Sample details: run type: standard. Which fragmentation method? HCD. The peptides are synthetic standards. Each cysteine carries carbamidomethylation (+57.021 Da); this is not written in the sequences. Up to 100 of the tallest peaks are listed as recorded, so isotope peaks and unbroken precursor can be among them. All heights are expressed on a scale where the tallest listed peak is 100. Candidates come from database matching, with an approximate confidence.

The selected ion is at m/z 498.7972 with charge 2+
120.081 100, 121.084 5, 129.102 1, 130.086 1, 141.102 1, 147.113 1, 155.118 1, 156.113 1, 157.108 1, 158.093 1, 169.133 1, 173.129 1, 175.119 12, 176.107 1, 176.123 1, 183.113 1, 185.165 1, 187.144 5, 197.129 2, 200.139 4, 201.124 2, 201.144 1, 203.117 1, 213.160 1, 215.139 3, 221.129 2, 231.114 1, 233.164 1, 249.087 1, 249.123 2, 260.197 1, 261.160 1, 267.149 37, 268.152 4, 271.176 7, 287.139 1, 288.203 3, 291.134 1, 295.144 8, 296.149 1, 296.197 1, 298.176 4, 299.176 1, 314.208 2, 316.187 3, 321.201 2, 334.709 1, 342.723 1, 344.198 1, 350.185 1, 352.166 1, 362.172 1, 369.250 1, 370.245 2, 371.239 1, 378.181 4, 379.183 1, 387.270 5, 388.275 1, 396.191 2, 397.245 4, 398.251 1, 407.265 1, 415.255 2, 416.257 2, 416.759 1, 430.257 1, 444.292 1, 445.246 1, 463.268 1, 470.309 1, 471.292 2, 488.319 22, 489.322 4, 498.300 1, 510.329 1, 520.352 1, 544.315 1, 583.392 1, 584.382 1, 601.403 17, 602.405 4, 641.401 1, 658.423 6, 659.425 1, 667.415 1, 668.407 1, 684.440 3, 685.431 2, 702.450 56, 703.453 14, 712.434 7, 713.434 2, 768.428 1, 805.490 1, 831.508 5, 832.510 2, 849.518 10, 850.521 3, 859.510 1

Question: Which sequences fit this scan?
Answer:
* FFTLTVIR, 99%

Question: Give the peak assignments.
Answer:
ion	m/z
F immonium	120.081
y6	702.450
a2	267.149
y4	488.319
y5	601.403
y6+i	703.453
y1	175.119
y7	849.518
b2	295.144
y2-17	271.176
int. TL-28	187.144
F immonium+i	121.084
y3	387.270
y7-18	831.508
a2+i	268.152
y5+i	602.405
b3-18	378.181
y4+i	489.322
int. TLT-18	298.176
y7+i	850.521
int. TLT	316.187
y6-18	684.440
y2	288.203
int. TL	215.139
y3-17	370.245
y7-18(2+)	416.257
int. FT	249.123
int. TLTV	415.255
int. TV	201.124
y7-18+i	832.510
b3	396.191
y4-17	471.292
int. TL-18	197.129
int. FT-28	221.129
int. LTV	314.208
int. FT-18	231.114
int. LTV-18	296.197
y1-17	158.093
y6-18(2+)	342.723
int. TV-28	173.129
int. TV-18	183.113
y5-18	583.392
int. VI	213.160
int. VI-28	185.165
b2+i	296.149
y5-17	584.382
b3-18+i	379.183
y4-18	470.309
y3+i	388.275
y1+i	176.123
y7-18(2+)+i	416.759
y1-18	157.108

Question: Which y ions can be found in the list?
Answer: y1, y2, y3, y4, y5, y6 and y7.

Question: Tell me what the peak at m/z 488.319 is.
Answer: You are looking at y4 at m/z 488.319, which corresponds to the last 4 residues (TVIR), charge 1+.

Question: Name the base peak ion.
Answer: m/z 120.081 is labelled F immonium, which refers to the immonium ion of phenylalanine.

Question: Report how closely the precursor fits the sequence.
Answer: Calculation gives m/z 498.7975, hence an error of -0.6 ppm.